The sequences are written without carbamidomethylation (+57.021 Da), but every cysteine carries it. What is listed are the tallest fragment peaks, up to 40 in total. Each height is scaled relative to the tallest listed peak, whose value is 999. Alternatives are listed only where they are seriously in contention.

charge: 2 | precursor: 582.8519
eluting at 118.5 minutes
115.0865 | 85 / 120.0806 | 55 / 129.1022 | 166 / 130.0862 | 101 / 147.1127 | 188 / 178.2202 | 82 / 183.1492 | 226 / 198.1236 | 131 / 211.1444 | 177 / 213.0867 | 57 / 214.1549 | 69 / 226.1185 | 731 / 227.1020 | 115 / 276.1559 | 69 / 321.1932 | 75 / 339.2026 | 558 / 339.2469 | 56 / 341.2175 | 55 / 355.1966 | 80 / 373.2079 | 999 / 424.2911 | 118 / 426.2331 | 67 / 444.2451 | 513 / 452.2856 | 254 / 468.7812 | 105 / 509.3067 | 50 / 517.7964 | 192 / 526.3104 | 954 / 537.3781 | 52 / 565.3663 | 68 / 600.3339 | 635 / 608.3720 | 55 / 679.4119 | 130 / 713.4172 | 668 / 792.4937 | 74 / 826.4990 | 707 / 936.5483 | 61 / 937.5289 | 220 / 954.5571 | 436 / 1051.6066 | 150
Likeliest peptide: IPQLIGVAPEK
ID confidence: 50%
Could also be: LPQLLGVAPEK (prob. 50%)
Ions assigned for the first candidate: y1-H2O+ at 129.1022 | y1-NH3+ at 130.0862 | y1+ at 147.1127 | a2+ at 183.1492 | internal-PQ-CO at 198.1236 | b2+ at 211.1444 | internal-PQ at 226.1185 | internal-PE at 227.1020 | y2+ at 276.1559 | b3-H2O+ at 321.1932 | b3+ at 339.2026 | internal-IGVA at 341.2175 | y3-H2O+ at 355.1966 | y3+ at 373.2079 | a4+ at 424.2911 | y4-H2O+ at 426.2331 | y4+ at 444.2451 | b4+ at 452.2856 | y9-H2O++ at 468.7812 | internal-PQLIG at 509.3067 | y10-NH3++ at 517.7964 | y10++ at 526.3104 | a5+ at 537.3781 | b5+ at 565.3663 | y6+ at 600.3339 | internal-PQLIGV at 608.3720 | y7+ at 713.4172 | b8+ at 792.4937 | y8+ at 826.4990 | y9-H2O+ at 936.5483 | y9-NH3+ at 937.5289 | y9+ at 954.5571 | y10+ at 1051.6066

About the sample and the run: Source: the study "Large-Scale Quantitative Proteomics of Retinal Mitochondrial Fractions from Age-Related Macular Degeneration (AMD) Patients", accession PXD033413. The biological material was derived from Homo sapiens. Conditions of this sample: material: retinal pigment epithelium, organelle-enriched fraction; clinical group: no AMD (Minnesota Grading System stage 1). The digesting enzyme was trypsin. Acquisition was done on Orbitrap Fusion Lumos.